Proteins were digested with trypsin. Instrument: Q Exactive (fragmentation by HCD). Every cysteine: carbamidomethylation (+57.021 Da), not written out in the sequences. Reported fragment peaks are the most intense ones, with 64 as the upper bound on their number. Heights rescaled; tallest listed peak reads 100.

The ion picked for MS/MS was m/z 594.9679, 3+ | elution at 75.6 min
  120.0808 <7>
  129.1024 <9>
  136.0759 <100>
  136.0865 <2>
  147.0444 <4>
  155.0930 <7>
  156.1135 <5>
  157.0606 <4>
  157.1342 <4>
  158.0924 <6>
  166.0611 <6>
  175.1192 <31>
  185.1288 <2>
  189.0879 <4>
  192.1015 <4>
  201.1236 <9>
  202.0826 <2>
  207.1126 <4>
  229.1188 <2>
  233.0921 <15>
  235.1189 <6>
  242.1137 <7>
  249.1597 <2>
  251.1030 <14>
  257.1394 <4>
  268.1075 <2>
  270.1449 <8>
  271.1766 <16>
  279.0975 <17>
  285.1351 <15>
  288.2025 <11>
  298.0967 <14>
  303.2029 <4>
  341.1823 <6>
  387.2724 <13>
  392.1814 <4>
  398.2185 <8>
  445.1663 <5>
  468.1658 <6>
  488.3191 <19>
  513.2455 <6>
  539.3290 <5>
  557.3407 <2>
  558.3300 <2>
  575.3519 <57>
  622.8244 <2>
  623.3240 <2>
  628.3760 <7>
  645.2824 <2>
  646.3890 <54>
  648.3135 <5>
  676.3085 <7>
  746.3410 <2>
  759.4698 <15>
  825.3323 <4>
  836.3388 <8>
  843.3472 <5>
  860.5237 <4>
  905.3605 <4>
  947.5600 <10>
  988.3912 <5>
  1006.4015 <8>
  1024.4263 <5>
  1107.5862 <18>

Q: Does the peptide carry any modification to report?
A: No, there is none to report.

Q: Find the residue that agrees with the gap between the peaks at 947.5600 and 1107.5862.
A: The gap comes to 160.0262. The residue that fits is cysteine (C) with carbamidomethylation, residue mass 160.0306.

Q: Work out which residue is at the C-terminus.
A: Arginine (R).

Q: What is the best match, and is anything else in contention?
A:
* YDLFHCSTLASTVLR [99%]

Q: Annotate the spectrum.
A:
175.1192  y1
288.2025  y2
387.2724  y3
488.3191  y4
575.3519  y5
646.3890  y6
759.4698  y7
860.5237  y8
947.5600  y9
1107.5862  y10
622.8244  y11++
279.0975  b2
392.1814  b3
676.3085  b5
836.3388  b6
1024.4263  b8
158.0924  y1-NH3
271.1766  y2-NH3
557.3407  y5-H2O
558.3300  y5-NH3
628.3760  y6-H2O
905.3605  b7-H2O
1006.4015  b8-H2O
251.1030  a2
648.3135  a5
157.1342  int(LA-CO)
185.1288  int(LA)
189.0879  int(ST)
201.1236  int(TV)
229.1188  int(DL)
257.1394  int(FH-CO)
285.1351  int(FH)
298.0967  int(HC)
398.2185  int(LFH)
445.1663  int(FHC)
513.2455  int(DLFH)
120.0808  F immonium
136.0759  Y immonium
623.3240  y11++ 13C